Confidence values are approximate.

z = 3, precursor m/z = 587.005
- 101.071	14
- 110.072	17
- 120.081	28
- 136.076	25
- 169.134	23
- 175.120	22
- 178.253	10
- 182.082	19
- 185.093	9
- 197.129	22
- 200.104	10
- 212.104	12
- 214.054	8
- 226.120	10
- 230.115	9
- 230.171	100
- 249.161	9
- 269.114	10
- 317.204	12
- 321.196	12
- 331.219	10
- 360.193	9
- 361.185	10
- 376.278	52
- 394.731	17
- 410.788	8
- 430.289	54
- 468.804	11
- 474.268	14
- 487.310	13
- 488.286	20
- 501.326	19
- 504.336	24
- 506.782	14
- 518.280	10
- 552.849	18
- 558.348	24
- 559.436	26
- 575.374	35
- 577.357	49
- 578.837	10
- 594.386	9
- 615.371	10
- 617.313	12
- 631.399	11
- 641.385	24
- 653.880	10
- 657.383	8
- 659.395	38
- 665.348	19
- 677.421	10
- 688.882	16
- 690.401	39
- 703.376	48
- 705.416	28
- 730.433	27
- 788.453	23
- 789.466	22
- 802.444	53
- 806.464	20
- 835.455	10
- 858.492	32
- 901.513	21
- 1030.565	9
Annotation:
mz,ion
175.120,y1 +R
361.185,y3 +GE
474.268,y4 +L
703.376,y6 +TQ
802.444,y7 +V
901.513,y8 +V
331.219,b1 +(tmt)-T
430.289,b2 +V
501.326,b3 +A
558.348,b4 +G
659.395,b5 +T
730.433,b6 +A
858.492,b7 +Q
506.782,y9-17^2+
641.385,b5-18
631.399,a5
212.104,int. AGT-18
230.115,int. AGT
101.071,imm(Q)
230.171,whole tag
Plausible peptides:
#1 (tmt)-TVAGTAQVVTQLGER | secure, 99%
Modified residues: a TMT 6/10/11-plex tag on the N-terminus | Matched intensity: 42% | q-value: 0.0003 | Species: Desulfitobacterium hafniense | Neutral mass: 1757.993 Da | Order not fixed by the main ion series: T10-Q11, G13-E14

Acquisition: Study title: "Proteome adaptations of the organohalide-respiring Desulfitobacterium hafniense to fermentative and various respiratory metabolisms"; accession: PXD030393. Sample organism: Desulfitobacterium hafniense DCB-2. Experimental condition: strain: DCB-2; material: cells; extract: OFF-Gel peptide fraction; fraction: 03. Digestion: trypsin. Measured on Orbitrap Fusion Lumos (HCD).